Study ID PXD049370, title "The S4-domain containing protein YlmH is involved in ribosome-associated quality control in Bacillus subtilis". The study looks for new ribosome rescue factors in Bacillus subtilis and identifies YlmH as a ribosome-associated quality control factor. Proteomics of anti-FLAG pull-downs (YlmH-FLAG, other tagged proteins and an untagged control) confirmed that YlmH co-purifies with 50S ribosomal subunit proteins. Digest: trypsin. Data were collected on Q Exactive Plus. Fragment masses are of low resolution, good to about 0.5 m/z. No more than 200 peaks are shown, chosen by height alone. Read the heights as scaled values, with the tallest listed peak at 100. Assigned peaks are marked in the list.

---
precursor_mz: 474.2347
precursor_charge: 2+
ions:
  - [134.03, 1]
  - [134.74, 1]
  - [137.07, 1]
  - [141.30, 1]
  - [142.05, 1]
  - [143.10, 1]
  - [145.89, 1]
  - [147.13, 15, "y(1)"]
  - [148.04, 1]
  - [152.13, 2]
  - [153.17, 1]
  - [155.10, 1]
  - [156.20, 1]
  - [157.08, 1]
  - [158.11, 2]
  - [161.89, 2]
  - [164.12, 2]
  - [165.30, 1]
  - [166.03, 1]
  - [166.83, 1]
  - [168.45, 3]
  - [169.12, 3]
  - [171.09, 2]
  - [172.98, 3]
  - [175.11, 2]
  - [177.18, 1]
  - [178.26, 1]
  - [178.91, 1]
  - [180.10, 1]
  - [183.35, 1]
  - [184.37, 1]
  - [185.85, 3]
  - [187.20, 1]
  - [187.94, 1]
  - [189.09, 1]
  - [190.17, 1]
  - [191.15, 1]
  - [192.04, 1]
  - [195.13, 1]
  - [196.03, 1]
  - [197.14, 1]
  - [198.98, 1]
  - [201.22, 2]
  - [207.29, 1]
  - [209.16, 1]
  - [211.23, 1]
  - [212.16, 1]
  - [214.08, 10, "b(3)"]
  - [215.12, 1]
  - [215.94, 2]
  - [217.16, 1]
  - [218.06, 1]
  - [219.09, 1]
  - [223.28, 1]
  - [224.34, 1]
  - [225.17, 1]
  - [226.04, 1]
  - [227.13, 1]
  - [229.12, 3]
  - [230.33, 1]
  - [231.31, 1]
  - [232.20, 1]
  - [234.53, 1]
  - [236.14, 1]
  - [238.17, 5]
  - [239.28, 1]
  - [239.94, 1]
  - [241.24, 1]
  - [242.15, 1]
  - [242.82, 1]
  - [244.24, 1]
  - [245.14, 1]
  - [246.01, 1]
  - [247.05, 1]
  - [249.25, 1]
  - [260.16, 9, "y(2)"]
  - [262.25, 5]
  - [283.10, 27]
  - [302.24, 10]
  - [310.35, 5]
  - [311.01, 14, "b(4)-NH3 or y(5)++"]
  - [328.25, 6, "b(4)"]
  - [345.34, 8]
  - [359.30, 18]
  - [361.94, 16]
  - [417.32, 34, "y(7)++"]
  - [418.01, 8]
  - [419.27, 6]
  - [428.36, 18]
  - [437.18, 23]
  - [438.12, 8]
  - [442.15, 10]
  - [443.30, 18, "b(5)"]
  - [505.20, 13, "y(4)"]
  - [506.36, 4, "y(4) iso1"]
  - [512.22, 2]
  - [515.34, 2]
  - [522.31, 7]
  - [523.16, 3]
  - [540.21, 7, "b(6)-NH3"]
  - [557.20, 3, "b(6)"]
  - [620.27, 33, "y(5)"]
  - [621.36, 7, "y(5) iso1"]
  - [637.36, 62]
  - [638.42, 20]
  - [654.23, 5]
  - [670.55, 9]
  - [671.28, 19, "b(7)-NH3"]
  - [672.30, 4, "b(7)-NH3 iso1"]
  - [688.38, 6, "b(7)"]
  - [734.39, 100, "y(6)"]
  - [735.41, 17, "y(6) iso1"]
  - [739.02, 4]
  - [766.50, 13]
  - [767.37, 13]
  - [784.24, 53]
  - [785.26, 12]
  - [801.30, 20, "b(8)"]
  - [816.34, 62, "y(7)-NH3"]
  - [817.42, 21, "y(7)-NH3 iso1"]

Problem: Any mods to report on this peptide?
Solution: No modification to report.

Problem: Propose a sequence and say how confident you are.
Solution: GGVNDNMIK - 0.99

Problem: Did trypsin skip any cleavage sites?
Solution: Missed cleavages: none.

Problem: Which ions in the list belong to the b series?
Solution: b3, b4, b5, b6, b7 and b8.

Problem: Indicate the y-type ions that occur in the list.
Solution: y1, y2, y4, y5, y6 and y7.

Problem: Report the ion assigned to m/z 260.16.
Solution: m/z 260.16: y(2), the last 2 residues (IK), charge 1+.